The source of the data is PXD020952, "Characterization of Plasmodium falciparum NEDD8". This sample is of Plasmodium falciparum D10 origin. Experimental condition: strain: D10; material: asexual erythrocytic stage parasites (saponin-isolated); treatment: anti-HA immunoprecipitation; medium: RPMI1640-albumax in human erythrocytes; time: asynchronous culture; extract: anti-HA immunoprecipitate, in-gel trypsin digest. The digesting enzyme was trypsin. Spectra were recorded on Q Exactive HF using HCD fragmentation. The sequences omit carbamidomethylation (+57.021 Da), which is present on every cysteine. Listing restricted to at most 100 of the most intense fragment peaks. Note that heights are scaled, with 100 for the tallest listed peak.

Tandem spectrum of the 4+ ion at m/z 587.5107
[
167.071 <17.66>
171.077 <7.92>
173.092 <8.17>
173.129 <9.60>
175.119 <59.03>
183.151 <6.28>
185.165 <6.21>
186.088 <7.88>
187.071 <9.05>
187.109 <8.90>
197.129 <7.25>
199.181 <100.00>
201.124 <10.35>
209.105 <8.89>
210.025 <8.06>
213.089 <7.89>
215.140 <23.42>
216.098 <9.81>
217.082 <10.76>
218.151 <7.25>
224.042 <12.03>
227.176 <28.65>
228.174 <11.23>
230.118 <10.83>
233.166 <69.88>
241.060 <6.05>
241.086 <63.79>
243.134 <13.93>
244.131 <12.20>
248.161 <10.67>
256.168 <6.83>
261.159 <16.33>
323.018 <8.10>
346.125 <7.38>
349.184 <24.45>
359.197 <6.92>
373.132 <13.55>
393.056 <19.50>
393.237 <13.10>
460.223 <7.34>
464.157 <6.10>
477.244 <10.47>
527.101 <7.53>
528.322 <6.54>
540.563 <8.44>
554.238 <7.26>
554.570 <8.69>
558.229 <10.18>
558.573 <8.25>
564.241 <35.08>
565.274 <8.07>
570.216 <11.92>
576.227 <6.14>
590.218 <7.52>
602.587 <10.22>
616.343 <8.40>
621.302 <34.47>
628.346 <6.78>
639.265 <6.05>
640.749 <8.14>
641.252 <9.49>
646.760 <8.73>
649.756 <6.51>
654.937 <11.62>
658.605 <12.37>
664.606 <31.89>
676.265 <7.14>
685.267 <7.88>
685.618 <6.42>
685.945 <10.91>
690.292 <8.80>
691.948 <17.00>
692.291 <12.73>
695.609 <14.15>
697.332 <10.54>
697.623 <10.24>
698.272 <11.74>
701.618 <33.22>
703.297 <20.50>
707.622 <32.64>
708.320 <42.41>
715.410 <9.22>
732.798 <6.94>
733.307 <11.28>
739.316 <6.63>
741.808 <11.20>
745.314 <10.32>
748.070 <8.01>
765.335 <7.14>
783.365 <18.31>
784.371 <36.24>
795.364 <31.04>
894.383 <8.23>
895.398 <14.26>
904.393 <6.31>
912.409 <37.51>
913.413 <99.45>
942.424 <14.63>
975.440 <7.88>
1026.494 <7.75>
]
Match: unknown